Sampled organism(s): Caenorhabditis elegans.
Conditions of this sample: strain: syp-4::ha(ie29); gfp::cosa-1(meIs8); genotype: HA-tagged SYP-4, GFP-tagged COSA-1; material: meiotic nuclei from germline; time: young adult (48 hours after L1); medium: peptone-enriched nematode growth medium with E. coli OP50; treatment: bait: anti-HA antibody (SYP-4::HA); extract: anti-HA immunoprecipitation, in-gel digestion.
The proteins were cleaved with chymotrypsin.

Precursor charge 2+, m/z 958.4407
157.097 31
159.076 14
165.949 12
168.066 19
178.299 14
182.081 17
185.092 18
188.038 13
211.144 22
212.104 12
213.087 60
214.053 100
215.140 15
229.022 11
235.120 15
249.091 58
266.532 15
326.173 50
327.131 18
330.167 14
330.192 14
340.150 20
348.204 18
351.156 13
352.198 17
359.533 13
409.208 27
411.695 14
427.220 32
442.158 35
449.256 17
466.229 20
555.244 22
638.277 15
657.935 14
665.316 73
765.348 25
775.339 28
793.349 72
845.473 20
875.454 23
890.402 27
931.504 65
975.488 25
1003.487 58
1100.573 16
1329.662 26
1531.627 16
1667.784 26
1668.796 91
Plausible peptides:
  TM(ox)PNDDITHPIPDLTGY (fairly confident)
Formula: C83H126N20O30S | Bond coverage: 5 of 16 | Species: Caenorhabditis elegans | Observed mass: 1914.867 Da | Residues the ladder does not order: T1-M2, P3-H9, P10-I11, P12-L14, T15-G16
Assignments:
157.097 31 ?
159.076 14 ?
165.949 12 ?
168.066 19 ?
178.299 14 ?
182.081 17 y(1)
185.092 18 b(2)-CH4SO
188.038 13 ?
211.144 22 ?
212.104 12 ?
213.087 60 ?
214.053 100 ?
215.140 15 ?
229.022 11 ?
235.120 15 ?
249.091 58 b(2)
266.532 15 ?
326.173 50 ?
327.131 18 ?
330.167 14 ?
330.192 14 ?
340.150 20 y(3)
348.204 18 ?
351.156 13 ?
352.198 17 ?
359.533 13 ?
409.208 27 ?
411.695 14 ?
427.220 32 ?
442.158 35 ?
449.256 17 ?
466.229 20 ?
555.244 22 ?
638.277 15 ?
657.935 14 ?
665.316 73 y(6)
765.348 25 ?
775.339 28 ?
793.349 72 ?
845.473 20 ?
875.454 23 y(8)
890.402 27 ?
931.504 65 ?
975.488 25 ?
1003.487 58 ?
1100.573 16 ?
1329.662 26 ?
1531.627 16 ?
1667.784 26 y(15)
1668.796 91 ?